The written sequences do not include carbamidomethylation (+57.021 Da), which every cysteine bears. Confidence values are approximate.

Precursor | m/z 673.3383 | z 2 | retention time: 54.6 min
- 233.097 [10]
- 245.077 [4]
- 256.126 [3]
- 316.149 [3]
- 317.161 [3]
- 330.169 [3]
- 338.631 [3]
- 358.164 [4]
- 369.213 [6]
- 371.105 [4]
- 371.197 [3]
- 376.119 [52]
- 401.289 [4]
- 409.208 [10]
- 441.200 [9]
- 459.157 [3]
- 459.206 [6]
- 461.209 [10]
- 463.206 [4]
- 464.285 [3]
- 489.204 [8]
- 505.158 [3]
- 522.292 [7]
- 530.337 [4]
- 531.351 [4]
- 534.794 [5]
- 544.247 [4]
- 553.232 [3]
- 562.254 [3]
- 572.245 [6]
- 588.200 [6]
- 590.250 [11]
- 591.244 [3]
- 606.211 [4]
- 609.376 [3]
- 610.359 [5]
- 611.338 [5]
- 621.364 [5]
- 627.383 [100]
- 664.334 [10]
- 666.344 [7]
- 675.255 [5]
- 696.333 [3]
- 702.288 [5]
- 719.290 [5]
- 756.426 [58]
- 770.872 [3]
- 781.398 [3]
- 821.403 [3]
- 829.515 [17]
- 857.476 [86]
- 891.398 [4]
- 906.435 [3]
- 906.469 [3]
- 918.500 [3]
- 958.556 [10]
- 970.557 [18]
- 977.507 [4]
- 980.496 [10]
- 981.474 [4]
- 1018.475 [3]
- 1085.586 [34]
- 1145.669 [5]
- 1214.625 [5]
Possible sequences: {"MEDLTEPELIR": "99%"}
Formula: C57H96N14O21S; Share of listed intensity explained: 69%; Cleavages seen: 8 of 10; Precursor neutral mass: 1344.662 Da; Stretches of unproven order: L9-R11
Matched peaks:
- 233.097 [10] (a2)
- 245.077 [4] (internal-ED)
- 256.126 [3] (n/a)
- 316.149 [3] (n/a)
- 317.161 [3] (n/a)
- 330.169 [3] (internal-DLT)
- 338.631 [3] (n/a)
- 358.164 [4] (internal-EDL)
- 369.213 [6] (n/a)
- 371.105 [4] (n/a)
- 371.197 [3] (n/a)
- 376.119 [52] (b3)
- 401.289 [4] (y3)
- 409.208 [10] (n/a)
- 441.200 [9] (n/a)
- 459.157 [3] (n/a)
- 459.206 [6] (internal-EDLT)
- 461.209 [10] (a4)
- 463.206 [4] (n/a)
- 464.285 [3] (n/a)
- 489.204 [8] (b4)
- 505.158 [3] (n/a)
- 522.292 [7] (n/a)
- 530.337 [4] (y4)
- 531.351 [4] (n/a)
- 534.794 [5] (n/a)
- 544.247 [4] (n/a)
- 553.232 [3] (n/a)
- 562.254 [3] (a5)
- 572.245 [6] (b5-H2O)
- 588.200 [6] (n/a)
- 590.250 [11] (b5)
- 591.244 [3] (n/a)
- 606.211 [4] (n/a)
- 609.376 [3] (y5-H2O)
- 610.359 [5] (y5-NH3)
- 611.338 [5] (n/a)
- 621.364 [5] (n/a)
- 627.383 [100] (y5)
- 664.334 [10] (parent-H2O^2)
- 666.344 [7] (n/a)
- 675.255 [5] (n/a)
- 696.333 [3] (n/a)
- 702.288 [5] (n/a)
- 719.290 [5] (b6)
- 756.426 [58] (y6)
- 770.872 [3] (n/a)
- 781.398 [3] (n/a)
- 821.403 [3] (n/a)
- 829.515 [17] (n/a)
- 857.476 [86] (y7)
- 891.398 [4] (n/a)
- 906.435 [3] (n/a)
- 906.469 [3] (n/a)
- 918.500 [3] (n/a)
- 958.556 [10] (n/a)
- 970.557 [18] (y8)
- 977.507 [4] (n/a)
- 980.496 [10] (n/a)
- 981.474 [4] (n/a)
- 1018.475 [3] (n/a)
- 1085.586 [34] (y9)
- 1145.669 [5] (n/a)
- 1214.625 [5] (y10)

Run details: The biological source of the sample is Adineta vaga. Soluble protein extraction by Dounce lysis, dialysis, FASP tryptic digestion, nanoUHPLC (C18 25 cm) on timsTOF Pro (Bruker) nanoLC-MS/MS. Cleavage enzyme: trypsin. Instrument for these spectra: timsTOF Pro.